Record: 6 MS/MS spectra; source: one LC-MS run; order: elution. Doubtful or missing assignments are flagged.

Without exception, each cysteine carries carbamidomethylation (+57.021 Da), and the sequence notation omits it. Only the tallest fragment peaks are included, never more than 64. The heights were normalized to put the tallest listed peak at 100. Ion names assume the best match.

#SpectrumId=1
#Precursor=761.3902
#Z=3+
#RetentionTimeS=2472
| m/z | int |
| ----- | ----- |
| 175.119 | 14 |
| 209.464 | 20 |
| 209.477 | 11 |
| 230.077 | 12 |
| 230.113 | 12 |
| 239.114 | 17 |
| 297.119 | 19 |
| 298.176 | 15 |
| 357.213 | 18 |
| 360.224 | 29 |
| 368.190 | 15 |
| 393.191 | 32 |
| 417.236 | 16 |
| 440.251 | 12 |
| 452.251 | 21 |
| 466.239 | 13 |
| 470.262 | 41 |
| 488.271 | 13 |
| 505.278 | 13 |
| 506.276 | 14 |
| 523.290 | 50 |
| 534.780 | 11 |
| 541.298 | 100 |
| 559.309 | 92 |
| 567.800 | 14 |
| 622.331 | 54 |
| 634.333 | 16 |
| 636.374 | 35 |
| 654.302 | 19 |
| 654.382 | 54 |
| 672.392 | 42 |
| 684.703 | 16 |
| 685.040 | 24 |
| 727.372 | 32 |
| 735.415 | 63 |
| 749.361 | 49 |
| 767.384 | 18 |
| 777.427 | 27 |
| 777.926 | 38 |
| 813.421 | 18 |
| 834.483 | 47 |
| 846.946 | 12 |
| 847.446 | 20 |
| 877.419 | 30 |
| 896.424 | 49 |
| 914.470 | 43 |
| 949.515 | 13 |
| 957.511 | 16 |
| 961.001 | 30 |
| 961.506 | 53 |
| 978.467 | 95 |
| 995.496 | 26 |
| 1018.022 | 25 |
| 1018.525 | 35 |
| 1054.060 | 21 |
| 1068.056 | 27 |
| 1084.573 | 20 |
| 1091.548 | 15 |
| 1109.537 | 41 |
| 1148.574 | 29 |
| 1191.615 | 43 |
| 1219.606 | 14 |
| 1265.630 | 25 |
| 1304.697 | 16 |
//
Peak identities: 175.119 = y1, 239.114 = b2, 393.191 = y3, 466.239 = b5, 506.276 = y4, 567.800 = b12++, 622.331 = b7, 634.333 = y5, 735.415 = b8, 749.361 = y6, 813.421 = y7-CH4SO, 834.483 = b9, 877.419 = y7, 914.470 = y8-CH4SO, 949.515 = b10, 978.467 = y8, 1084.573 = y10-CH4SO, 1091.548 = y9, 1148.574 = y10, 1191.615 = b13, 1219.606 = y11, 1304.697 = b14
Top hit: THGGIGVLVN[+0.9840]NAGITQDQLAM[+15.9949]R
Posterior probability: 0.80
Alternatives: THGGIGVLVNN[+0.9840]AGITQDQLAM[+15.9949]R (0.15)

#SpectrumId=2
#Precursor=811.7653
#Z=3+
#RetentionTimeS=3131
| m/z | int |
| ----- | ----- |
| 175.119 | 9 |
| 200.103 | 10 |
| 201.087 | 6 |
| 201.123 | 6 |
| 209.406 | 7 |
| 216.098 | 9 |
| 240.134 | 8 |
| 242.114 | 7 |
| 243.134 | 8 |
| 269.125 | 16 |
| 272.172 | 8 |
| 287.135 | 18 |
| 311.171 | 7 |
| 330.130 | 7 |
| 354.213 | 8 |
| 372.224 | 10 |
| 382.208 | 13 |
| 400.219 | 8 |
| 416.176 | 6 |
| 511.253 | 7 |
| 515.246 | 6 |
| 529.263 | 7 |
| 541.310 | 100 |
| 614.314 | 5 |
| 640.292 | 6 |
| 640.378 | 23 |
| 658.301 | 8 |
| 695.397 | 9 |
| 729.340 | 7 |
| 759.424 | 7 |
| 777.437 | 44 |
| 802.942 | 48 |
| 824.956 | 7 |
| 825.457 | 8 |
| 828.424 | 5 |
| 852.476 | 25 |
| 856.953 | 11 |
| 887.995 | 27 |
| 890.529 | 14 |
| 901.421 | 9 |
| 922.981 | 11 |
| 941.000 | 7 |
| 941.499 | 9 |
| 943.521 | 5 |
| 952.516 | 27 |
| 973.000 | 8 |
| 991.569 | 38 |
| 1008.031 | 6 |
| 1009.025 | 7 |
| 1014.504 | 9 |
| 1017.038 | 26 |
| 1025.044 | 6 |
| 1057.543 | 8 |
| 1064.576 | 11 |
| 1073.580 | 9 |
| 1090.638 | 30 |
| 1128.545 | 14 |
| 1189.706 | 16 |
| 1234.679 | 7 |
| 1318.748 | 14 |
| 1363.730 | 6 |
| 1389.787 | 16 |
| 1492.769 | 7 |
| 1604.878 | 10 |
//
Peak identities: 175.119 = y1, 200.103 = b3, 201.087 = internal-EA, 201.123 = internal-SL, 216.098 = internal-SQ, 243.134 = internal-LE, 269.125 = b4-H2O, 272.172 = y2, 287.135 = b4, 330.130 = internal-EEA, 372.224 = a5, 382.208 = b5-H2O, 400.219 = b5, 416.176 = internal-SQAE, 511.253 = b6-H2O, 529.263 = b6, 541.310 = y5, 640.292 = b7-H2O, 640.378 = y6, 658.301 = b7, 695.397 = y13++, 729.340 = b8, 759.424 = y14++, 777.437 = y7, 802.942 = y15++, 852.476 = y16++, 887.995 = y17++, 890.529 = y8, 952.516 = y18++, 991.569 = y9, 1008.031 = y19-H2O++, 1017.038 = y19++, 1064.576 = y20-H2O++, 1073.580 = y20++, 1090.638 = y10, 1189.706 = y11, 1318.748 = y12, 1389.787 = y13, 1604.878 = y15
Top hit: AAGSLEEAVSQAEVVTLHVPATPR as its M+1 isotope
Posterior probability: 0.99
Chemical formula: C105H174N30O36
Monoisotopic mass: 2431.2707 Da
Share of listed intensity explained: 78%

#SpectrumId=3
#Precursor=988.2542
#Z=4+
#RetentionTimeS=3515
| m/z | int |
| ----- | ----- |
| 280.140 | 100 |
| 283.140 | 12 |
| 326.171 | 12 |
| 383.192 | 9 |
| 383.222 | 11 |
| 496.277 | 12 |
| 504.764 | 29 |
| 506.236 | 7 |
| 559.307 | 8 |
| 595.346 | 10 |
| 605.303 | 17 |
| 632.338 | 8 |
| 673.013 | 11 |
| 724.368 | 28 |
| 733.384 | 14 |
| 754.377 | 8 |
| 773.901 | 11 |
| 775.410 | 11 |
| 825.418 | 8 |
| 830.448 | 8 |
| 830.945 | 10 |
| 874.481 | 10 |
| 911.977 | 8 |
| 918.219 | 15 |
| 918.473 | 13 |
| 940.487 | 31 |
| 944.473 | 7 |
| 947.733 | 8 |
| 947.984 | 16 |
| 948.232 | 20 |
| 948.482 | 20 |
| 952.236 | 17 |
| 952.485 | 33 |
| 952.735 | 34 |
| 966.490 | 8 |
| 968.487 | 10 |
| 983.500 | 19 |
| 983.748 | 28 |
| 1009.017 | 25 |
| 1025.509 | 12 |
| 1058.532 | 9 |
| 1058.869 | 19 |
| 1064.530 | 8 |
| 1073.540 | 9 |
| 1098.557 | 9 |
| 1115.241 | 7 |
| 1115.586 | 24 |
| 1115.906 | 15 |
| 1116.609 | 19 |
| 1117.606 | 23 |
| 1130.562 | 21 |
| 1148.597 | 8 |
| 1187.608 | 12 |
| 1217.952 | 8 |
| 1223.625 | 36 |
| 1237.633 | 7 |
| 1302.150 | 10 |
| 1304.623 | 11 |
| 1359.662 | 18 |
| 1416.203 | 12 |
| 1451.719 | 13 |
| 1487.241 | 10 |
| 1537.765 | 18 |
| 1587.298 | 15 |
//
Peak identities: 280.140 = b3, 326.171 = internal-PEV, 383.192 = internal-PEVG, 383.222 = y6++, 496.277 = internal-PEVGI, 504.764 = y9++, 506.236 = b5, 559.307 = b12++, 595.346 = internal-PEVGIV, 605.303 = b6, 673.013 = y19+++, 724.368 = y14++, 773.901 = y15++, 775.410 = b8, 825.418 = y23+++, 830.448 = y16++, 830.945 = y16++ M+1, 874.481 = b9, 911.977 = y17++, 940.487 = y18++, 944.473 = y26+++, 952.236 = y36++++, 952.485 = y36++++ M+1, 952.735 = y36++++ M+2, 966.490 = b19++, 983.500 = p-NH3++++, 983.748 = p-NH3++++ M+1, 1009.017 = y19++, 1025.509 = y29+++, 1058.532 = y30+++, 1058.869 = y30+++ M+1, 1064.530 = y20-H2O++, 1073.540 = y20++, 1115.241 = y32+++, 1117.606 = b12, 1130.562 = y21++, 1223.625 = y35+++, 1237.633 = y23++, 1302.150 = y24++, 1359.662 = y25++, 1416.203 = y26++, 1451.719 = y27++, 1487.241 = y28++, 1537.765 = y29++, 1587.298 = y30++
Top hit: AAHPEVGIVTAAIDETLNEHGYIVPGLGDAGDRLYGTR as its M+2 isotope
Posterior probability: 0.99
Chemical formula: C173H271N49O57
Monoisotopic mass: 3946.9813 Da
Share of listed intensity explained: 76%

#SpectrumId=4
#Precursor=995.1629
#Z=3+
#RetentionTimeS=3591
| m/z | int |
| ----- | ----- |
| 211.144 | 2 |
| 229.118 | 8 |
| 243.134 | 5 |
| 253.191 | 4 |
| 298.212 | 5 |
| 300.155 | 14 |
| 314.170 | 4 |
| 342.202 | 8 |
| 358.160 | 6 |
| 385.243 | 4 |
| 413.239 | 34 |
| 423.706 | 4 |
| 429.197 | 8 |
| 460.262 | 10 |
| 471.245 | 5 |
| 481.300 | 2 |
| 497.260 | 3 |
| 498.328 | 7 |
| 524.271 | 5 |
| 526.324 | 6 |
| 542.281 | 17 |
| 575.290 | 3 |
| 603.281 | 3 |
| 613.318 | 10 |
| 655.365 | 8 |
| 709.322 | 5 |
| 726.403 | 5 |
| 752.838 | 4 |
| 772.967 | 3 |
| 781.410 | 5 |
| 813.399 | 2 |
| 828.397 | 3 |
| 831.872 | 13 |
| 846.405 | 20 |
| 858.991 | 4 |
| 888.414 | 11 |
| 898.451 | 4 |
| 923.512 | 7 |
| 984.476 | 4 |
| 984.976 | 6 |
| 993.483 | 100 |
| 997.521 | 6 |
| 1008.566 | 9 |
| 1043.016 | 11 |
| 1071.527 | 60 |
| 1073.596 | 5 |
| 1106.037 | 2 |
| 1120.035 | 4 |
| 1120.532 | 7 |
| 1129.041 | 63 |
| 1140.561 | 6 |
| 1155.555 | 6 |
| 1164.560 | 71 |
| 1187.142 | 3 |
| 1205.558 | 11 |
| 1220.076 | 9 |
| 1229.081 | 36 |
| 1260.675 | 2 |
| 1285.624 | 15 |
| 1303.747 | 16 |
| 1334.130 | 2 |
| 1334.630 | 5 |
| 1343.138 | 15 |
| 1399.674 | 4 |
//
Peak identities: 211.144 = internal-PI, 229.118 = internal-LD, 243.134 = internal-LE, 298.212 = b3, 300.155 = internal-ALD, 314.170 = internal-LEA, 342.202 = internal-LDL, 358.160 = internal-DLE, 385.243 = a4, 413.239 = b4, 423.706 = y7++, 429.197 = internal-DLEA, 460.262 = y3, 471.245 = internal-LDLE, 498.328 = a5, 526.324 = b5, 575.290 = y4, 603.281 = y10++, 655.365 = b6, 709.322 = y12++, 726.403 = b7, 752.838 = y13++, 828.397 = y7-H2O, 831.872 = y15++, 846.405 = y7, 888.414 = y16++, 898.451 = b9, 984.476 = y18-H2O++, 984.976 = y18-NH3++, 993.483 = y18++, 997.521 = b10, 1043.016 = y19++, 1071.527 = y20++, 1120.035 = y21-H2O++, 1120.532 = y21-NH3++, 1129.041 = y21++, 1155.555 = y22-H2O++, 1164.560 = y22++, 1205.558 = y10, 1220.076 = y23-H2O++, 1229.081 = y23++, 1285.624 = y24++, 1334.130 = y25-H2O++, 1334.630 = y25-NH3++, 1343.138 = y25++, 1399.674 = y26++
Top hit: LALDLEAN[+0.9840]GVPIIGTSPDMIDAAEDRER as its M+1 isotope
Posterior probability: 0.90
Chemical formula: C126H208N34O47S
Monoisotopic mass: 2981.4652 Da
Share of listed intensity explained: 86%

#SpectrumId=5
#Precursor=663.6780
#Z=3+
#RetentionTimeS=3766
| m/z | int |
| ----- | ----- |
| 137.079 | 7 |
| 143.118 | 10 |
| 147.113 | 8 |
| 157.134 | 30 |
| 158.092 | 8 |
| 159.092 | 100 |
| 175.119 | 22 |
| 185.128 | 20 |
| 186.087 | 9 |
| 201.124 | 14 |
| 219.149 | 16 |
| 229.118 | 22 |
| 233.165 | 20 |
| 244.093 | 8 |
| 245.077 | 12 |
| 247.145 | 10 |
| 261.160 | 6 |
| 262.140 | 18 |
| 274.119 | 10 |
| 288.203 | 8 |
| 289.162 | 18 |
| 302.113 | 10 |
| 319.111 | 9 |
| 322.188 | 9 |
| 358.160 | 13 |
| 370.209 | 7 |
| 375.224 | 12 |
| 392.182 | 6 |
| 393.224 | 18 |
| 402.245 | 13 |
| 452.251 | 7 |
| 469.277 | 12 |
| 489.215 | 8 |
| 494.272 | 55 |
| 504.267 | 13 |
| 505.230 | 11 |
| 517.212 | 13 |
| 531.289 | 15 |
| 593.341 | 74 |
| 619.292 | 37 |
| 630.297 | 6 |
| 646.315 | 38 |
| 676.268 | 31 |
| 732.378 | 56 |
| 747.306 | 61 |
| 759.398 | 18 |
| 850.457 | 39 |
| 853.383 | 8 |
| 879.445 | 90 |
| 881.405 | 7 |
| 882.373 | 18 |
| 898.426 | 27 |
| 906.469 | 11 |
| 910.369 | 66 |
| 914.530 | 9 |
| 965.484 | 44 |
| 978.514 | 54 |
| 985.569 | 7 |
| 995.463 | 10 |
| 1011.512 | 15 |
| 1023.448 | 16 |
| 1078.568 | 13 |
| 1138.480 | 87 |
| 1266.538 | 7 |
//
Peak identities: 147.113 = y1, 157.134 = a2, 185.128 = b2, 262.140 = y2, 358.160 = internal-LDE, 370.209 = b4, 375.224 = y3, 452.251 = b5-NH3, 469.277 = b5, 504.267 = y4, 505.230 = internal-FLDE, 619.292 = y5, 732.378 = y6, 879.445 = y7, 881.405 = b9-NH3, 898.426 = b9, 978.514 = y8, 1011.512 = b10
Top hit: AIANVEQN[+0.9840]GIVFLDEIDK
Posterior probability: 0.95
Chemical formula: C88H141N21O31
Monoisotopic mass: 1988.0102 Da
Share of listed intensity explained: 30%

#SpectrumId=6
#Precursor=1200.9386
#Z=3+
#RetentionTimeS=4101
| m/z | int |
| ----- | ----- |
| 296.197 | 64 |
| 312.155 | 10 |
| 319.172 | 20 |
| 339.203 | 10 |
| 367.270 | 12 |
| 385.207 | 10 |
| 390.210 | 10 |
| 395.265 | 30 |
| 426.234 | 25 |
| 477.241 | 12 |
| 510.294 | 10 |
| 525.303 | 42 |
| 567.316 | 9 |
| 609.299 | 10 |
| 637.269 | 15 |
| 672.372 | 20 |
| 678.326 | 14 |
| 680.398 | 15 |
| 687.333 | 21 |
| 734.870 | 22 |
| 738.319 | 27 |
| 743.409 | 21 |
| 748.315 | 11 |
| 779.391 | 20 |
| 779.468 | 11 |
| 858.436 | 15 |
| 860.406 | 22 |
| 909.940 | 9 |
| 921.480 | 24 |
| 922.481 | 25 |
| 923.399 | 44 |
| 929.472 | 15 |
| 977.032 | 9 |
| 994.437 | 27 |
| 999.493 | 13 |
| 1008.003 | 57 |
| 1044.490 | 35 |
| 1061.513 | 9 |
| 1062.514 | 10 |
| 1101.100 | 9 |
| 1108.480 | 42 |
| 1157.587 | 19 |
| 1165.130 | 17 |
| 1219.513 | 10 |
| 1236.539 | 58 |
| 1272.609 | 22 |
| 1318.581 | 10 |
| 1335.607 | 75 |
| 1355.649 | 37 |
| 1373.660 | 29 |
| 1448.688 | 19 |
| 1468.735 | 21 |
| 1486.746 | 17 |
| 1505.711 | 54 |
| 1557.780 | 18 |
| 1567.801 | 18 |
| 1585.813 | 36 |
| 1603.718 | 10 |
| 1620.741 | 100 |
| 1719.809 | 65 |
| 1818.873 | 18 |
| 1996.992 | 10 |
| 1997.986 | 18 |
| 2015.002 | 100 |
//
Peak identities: 296.197 = internal-VPV, 319.172 = y3, 339.203 = internal-PQI, 385.207 = internal-VN[+0.9840]GI, 390.210 = y4, 395.265 = internal-VPVV, 426.234 = b4, 477.241 = y5, 510.294 = internal-PVVVN[+0.9840], 525.303 = b5, 567.316 = internal-PVVVN[+0.9840]G, 637.269 = y6, 672.372 = b6, 738.319 = y7, 743.409 = b7, 858.436 = b8, 860.406 = y17++, 909.940 = y18++, 923.399 = y9, 929.472 = b9, 994.437 = y10, 999.493 = y20-NH3++, 1008.003 = y20++, 1108.480 = y11, 1157.587 = b11, 1219.513 = y12-NH3, 1236.539 = y12, 1272.609 = b12, 1318.581 = y13-NH3, 1335.607 = y13, 1355.649 = b13-H2O, 1373.660 = b13, 1448.688 = y14, 1468.735 = b14-H2O, 1486.746 = b14, 1505.711 = y15, 1567.801 = b15-H2O, 1585.813 = b15, 1603.718 = y16-NH3, 1620.741 = y16, 1719.809 = y17, 1818.873 = y18, 1996.992 = y20-H2O, 1997.986 = y20-NH3, 2015.002 = y20
Top hit: SPQIVFADADLDTLVPVVVN[+0.9840]GIVQNAGQTCSAGSR as its M+1 isotope
Posterior probability: 0.90
Chemical formula: C154H251N43O54S
Monoisotopic mass: 3598.7937 Da
Share of listed intensity explained: 81%

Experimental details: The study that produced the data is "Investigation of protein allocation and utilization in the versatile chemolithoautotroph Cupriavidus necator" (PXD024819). The sample derives from Cupriavidus necator H16. The study asks how the chemolithoautotroph Cupriavidus necator H16 allocates its proteome across growth conditions. Cells were grown in chemostats limited by fructose, formate, succinate or ammonium, with the dilution (growth) rate raised stepwise from 0.05 to 0.25 per hour. Steady-state proteomes were quantified label-free and used to constrain a resource balance analysis model. Experimental condition: strain: H16 (DSM 428); genome: GCA_000009285.2; material: whole cells; setting: chemostat steady state; medium: minimal medium, ammonium limitation (fructose carbon source); dilution rate: 0.20 per hour. The protease here was trypsin. Instrument: Q Exactive HF (fragmentation by HCD).